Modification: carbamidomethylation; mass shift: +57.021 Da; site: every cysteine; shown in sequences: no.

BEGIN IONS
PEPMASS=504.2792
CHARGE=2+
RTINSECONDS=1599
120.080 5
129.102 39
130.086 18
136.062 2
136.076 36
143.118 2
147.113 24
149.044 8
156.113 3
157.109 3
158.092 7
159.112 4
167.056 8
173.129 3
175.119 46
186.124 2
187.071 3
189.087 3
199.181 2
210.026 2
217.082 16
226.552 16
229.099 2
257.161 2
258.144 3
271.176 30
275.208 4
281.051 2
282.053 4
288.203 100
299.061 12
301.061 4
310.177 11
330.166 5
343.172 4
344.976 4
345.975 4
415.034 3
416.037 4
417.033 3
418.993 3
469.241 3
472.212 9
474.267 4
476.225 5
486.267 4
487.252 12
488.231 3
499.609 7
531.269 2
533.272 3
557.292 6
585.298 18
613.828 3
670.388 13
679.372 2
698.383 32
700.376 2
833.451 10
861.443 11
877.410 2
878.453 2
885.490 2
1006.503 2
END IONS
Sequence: RADELLYK
Reliability: 95%
PTMs: none | Error: -0.9 ppm | Backbone bonds with an ion: 5 of 7 | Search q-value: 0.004 | Taxon: Fervidobacterium pennivorans
Ions assigned: 129.102 [y1-H2O], 130.086 [y1-NH3], 136.076 [imm(Y)], 147.113 [y1], 310.177 [y2], 343.172 [b3], 472.212 [b4], 585.298 [b5], 670.388 [a6], 698.383 [b6], 833.451 [a7], 861.443 [b7]

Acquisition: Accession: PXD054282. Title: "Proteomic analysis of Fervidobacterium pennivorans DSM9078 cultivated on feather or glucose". Sample: Fervidobacterium pennivorans DSM 9078. Sample conditions: strain: DSM 9078; genome: CP003260. Protease: trypsin. Acquired on Orbitrap Exploris 480.